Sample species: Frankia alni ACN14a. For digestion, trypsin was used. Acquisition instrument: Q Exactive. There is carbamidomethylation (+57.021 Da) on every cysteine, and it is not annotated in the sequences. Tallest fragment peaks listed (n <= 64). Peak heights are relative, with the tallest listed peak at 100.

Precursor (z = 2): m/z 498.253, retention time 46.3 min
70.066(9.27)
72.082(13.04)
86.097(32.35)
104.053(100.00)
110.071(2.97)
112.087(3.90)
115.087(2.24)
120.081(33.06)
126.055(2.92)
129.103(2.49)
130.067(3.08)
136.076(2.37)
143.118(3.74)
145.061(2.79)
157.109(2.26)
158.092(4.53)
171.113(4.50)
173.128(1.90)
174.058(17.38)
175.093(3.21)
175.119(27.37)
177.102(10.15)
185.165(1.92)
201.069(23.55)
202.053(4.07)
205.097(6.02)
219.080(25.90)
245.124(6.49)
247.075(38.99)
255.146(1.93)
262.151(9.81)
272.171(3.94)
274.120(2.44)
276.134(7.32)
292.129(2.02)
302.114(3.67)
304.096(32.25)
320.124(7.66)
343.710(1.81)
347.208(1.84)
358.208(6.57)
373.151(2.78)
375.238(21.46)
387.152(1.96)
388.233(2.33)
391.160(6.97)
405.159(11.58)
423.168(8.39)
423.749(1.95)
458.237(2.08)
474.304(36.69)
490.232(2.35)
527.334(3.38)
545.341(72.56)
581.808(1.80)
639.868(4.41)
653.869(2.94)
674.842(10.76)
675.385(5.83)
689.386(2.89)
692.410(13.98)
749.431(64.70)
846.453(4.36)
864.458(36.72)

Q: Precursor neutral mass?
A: Mass (neutral) 994.491 Da, computed as (m/z − 1.00728) × 2.

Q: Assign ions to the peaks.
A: 175.119 is y1+, 262.151 is y2+, 375.238 is y3+, 474.304 is y4+, 545.341 is y5+, 692.410 is y6+, 749.431 is y7+, 864.458 is y8+, 247.075 is b2+, 304.096 is b3+, 157.109 is y1-H2O+, 158.092 is y1-NH3+, 245.124 is y2-NH3+, 358.208 is y3-NH3+, 527.334 is y5-H2O+, 675.385 is y6-NH3+, 846.453 is y8-H2O+, 219.080 is a2+, 143.118 is int AV-CO, 171.113 is int AV, 177.102 is int GF-CO, 205.097 is int GF, 276.134 is int GFA, 320.124 is int DGF, 391.160 is int DGFA, 72.082 is immonium V, 86.097 is immonium L/I, 104.053 is immonium M, 112.087 is immonium R-NH3, 120.081 is immonium F

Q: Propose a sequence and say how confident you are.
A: MDGFAVLSR
Probability correct: 0.99